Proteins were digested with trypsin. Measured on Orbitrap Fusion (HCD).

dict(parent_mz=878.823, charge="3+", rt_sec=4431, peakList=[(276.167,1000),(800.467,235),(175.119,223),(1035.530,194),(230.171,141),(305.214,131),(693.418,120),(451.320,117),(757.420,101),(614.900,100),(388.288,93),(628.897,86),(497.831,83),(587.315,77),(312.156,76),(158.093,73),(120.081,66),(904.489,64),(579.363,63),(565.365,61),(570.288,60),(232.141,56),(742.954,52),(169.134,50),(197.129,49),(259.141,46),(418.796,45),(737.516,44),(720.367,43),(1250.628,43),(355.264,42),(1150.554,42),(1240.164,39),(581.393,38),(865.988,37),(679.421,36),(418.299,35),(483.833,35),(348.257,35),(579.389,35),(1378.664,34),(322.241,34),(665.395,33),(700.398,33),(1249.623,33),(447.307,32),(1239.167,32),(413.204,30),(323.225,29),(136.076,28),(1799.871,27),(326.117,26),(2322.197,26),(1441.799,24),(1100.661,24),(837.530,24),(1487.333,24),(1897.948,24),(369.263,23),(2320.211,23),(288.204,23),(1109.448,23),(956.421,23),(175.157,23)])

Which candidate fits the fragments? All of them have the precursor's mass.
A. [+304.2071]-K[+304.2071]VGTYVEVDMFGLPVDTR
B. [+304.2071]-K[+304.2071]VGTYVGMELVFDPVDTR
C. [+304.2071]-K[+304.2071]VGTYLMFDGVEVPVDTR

Choose A, [+304.2071]-K[+304.2071]VGTYVEVDMFGLPVDTR.

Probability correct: 0.99
Assignments: imm. F at 120.081 | imm. Y at 136.076 | y1-NH3 at 158.093 | int. PV-CO at 169.134 | y1 at 175.119 | int. PV at 197.129 | y2-NH3 at 259.141 | y2 at 276.167 | whole tag at 305.214 | int. PVD at 312.156 | b1²⁺ at 369.263 | int. PVDT at 413.204 | b2²⁺ at 418.796 | b3²⁺ at 447.307 | b4²⁺ at 497.831 | y5-NH3 at 570.288 | b5²⁺ at 579.363 | y5 at 587.315 | b6²⁺ at 628.897 | b7²⁺ at 693.418 | y6 at 700.398 | b1 at 737.516 | b8²⁺ at 742.954 | y7 at 757.420 | b9²⁺ at 800.467 | b10²⁺ at 865.988 | y8 at 904.489 | y9 at 1035.530 | y10 at 1150.554 | y11 at 1249.623 | y11 M+1 at 1250.628 | y12 at 1378.664 | y17 at 1897.948